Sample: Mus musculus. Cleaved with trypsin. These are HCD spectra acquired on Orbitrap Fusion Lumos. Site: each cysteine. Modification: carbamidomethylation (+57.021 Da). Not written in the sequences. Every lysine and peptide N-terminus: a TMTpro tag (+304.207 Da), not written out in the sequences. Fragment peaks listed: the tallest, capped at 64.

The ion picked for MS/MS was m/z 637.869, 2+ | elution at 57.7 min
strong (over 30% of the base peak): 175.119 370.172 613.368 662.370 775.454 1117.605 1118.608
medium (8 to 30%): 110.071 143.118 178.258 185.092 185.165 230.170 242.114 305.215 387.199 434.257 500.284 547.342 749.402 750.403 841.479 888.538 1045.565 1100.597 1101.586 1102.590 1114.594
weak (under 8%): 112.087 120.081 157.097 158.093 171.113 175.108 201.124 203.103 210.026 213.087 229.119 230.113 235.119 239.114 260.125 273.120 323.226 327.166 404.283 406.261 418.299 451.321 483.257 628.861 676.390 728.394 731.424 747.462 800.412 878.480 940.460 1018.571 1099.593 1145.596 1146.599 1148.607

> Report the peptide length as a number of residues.
A total of 8 residues.

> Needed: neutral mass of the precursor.
The expression (m/z − 1.00728) × 2 evaluates to 1273.723 Da.

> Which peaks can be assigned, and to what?
y1 at 175.119; y3 at 387.199; y4 at 500.284; y5 at 613.368; y6 at 728.394; y7 at 841.479; b1 at 434.257; b2 at 547.342; b3 at 662.370; b4 at 775.454; b5 at 888.538; y1-17 at 158.093; y2-17 at 273.120; y3-17 at 370.172; y4-17 at 483.257; a1 at 406.261; a4 at 747.462; prec-18^2+ at 628.861; internal PD-28 at 185.092; internal ID-28 at 201.124; internal PD at 213.087; internal ID at 229.119; imm. R-17 at 112.087; cleaved tag at 305.215

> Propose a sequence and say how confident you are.
EIDILPDR (almost certain)

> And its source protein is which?
[Pyruvate dehydrogenase (acetyl-transferring)] kinase isozyme 4, mitochondrial (Pdk4, O70571), residues 71 to 78.

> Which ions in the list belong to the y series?
y1, y3, y4, y5, y6 and y7.

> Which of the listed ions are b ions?
b1, b2, b3, b4 and b5.

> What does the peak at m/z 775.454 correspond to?
The peak at m/z 775.454 comes from b4, that is, the first 4 residues (EIDI), charge 1+.